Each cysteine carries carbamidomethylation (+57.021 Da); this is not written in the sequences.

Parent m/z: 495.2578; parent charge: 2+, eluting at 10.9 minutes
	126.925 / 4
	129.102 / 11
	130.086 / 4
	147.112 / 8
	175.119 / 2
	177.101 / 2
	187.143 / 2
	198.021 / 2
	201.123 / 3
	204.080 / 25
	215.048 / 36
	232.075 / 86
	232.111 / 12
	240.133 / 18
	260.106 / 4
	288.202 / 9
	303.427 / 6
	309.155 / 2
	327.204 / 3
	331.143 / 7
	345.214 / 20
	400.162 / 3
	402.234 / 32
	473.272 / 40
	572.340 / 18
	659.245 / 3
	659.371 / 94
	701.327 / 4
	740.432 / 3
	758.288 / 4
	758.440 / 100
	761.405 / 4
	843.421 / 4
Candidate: ACVSVAGPTK
Match confidence: 0.99
Next best: n/a
Mods: only the fixed ones
Elemental formula: C41H72N12O14S
Calculated monoisotopic mass: 988.5012 Da
Bonds covered: 7 of 9
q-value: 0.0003
Neutral mass: 988.501 Da
Fragment ions: 147.112 -> y1 | 345.214 -> y3 | 402.234 -> y4 | 473.272 -> y5 | 572.340 -> y6 | 659.371 -> y7 | 758.440 -> y8 | 232.075 -> b2 | 331.143 -> b3 | 129.102 -> y1-18 | 130.086 -> y1-17 | 327.204 -> y3-18 | 740.432 -> y8-18 | 400.162 -> b4-18 | 204.080 -> a2 | 232.111 -> internal CV-28 | 260.106 -> internal CV

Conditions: Protease: trypsin. Method used for fragmentation: HCD.